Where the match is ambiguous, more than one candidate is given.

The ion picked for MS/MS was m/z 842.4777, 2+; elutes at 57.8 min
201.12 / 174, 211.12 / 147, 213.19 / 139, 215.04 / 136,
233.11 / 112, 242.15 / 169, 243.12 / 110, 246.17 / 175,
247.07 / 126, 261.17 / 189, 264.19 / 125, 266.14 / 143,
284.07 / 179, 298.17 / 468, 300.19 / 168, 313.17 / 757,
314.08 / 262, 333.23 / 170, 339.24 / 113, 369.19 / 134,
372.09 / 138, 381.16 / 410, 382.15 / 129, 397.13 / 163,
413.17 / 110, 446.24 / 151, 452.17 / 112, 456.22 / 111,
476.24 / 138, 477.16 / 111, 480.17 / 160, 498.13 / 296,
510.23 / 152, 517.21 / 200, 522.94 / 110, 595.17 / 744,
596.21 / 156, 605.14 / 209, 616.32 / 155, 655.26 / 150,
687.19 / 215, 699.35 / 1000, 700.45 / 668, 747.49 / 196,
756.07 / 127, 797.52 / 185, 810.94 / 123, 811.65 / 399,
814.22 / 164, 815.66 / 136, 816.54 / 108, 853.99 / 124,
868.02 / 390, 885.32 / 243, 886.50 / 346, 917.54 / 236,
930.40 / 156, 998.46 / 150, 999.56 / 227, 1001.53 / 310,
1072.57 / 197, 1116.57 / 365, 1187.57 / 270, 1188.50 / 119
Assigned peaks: 313.17 -> b3, 476.24 -> b4, 699.35 -> y6, 814.22 -> y7, 885.32 -> y8, 998.46 -> y9
Leading candidate: ALQYPILADPLSNLR (confidence 0.90)
Elemental formula: C77H126N20O22
Precursor error: +3.1 ppm
Intensity explained: 17%
Bonds covered: 6 of 14
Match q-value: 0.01
Source protein: 2-succinyl-5-enolpyruvyl-6-hydroxy-3-cyclohexene-1-carboxylate synthase (menD, P23970)
Position in protein: 244-258
Taxon: Bacillus subtilis

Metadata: Source organism: Bacillus subtilis subsp. subtilis NCIB 3610 = ATCC 6051 = DSM 10. Conditions of this sample: strain: NCIB 3610; material: pellicle biofilm cells; time: 28 h. Protease used: trypsin. The data were collected using HCD fragmentation. MS2 resolution: low (0.5 m/z tolerance).